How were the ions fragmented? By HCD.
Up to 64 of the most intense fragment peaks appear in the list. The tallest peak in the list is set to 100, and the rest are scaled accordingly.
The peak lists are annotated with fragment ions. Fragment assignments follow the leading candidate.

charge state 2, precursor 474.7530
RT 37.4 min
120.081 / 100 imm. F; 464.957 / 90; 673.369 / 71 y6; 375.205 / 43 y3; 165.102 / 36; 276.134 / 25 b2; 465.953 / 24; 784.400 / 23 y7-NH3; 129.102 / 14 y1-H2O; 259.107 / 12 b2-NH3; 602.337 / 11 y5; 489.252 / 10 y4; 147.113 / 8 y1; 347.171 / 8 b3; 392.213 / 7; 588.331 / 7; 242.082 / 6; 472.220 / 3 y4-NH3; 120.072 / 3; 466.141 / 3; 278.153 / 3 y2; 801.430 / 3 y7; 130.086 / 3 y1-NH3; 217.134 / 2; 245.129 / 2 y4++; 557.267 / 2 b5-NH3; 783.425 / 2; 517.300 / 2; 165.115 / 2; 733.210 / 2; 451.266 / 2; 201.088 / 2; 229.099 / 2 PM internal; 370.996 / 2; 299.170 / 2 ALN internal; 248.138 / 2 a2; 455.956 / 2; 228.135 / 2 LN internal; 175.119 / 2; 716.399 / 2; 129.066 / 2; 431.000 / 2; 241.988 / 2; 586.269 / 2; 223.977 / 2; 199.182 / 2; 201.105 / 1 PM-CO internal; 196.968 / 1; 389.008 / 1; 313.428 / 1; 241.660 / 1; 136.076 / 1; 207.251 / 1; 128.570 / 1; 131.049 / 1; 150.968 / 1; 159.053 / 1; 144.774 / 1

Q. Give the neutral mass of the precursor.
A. By the relation M = (m/z − 1.00728) × 2, M is 947.491 Da.

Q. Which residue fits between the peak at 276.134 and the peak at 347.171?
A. Spacing 71.037 -> alanine (A), residue mass 71.037.

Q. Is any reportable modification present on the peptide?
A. Negative.

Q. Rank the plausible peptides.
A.
* FQALNPMK (99%)

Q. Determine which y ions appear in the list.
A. y1, y2, y3, y4, y5, y6 and y7.

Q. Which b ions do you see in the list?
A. b2 and b3.

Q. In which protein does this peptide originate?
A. Maleylacetoacetate isomerase (GSTZ1, O43708), residues 50 to 57.

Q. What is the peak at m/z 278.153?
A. Ion y2 is the peak at m/z 278.153: the last 2 residues (MK), charge 1+.